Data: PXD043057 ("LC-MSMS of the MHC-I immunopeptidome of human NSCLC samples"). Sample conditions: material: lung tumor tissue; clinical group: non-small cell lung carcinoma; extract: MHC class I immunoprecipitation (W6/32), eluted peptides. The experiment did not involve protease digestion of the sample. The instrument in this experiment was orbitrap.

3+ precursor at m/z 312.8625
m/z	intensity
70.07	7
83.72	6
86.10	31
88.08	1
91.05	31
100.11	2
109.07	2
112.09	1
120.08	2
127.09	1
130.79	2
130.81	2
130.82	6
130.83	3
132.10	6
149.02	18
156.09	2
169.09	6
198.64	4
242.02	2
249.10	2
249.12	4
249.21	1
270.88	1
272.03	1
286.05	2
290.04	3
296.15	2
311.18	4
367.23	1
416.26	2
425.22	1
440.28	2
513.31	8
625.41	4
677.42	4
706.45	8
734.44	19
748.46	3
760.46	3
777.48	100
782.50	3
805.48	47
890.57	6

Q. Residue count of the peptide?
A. 9 residues.

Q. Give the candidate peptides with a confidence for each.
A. GPRLPRGAL - 99%

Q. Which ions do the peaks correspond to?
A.
777.48 a8
805.48 b8
86.10 Imm-L/I
734.44 b7
706.45 a7
513.31 y5
70.07 Imm-P
132.10 y1
677.42 b6
311.18 b3
782.50 y7
156.09 b3++
440.28 y8++
416.26 y4
127.09 a2
112.09 Imm-R-NH3